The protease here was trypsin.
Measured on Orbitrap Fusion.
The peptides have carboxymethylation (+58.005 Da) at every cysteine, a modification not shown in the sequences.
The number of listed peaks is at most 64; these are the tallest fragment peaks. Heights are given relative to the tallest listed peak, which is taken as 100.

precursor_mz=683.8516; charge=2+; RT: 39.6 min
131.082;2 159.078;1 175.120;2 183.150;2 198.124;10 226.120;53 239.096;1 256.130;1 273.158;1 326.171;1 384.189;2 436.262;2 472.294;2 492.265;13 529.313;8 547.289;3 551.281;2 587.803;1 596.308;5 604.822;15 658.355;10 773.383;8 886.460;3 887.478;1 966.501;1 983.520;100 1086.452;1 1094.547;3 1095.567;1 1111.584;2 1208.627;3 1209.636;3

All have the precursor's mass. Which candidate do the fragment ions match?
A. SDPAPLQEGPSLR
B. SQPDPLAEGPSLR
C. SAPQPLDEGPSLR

C

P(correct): 99%
Peaks accounted for: 131.082 a2, 159.078 b2, 175.120 y1, 198.124 int. PQ-CO, 226.120 int. PQ, 256.130 b3, 326.171 int. PLD, 384.189 b4, 472.294 y4, 492.265 y9(2+), 529.313 y5, 547.289 y10-H2O(2+), 551.281 int. PQPLD, 596.308 y11-NH3(2+), 604.822 y11(2+), 658.355 y6, 773.383 y7, 886.460 y8, 966.501 y9-NH3, 983.520 y9, 1094.547 y10-NH3, 1111.584 y10, 1208.627 y11, 1209.636 y11 iso1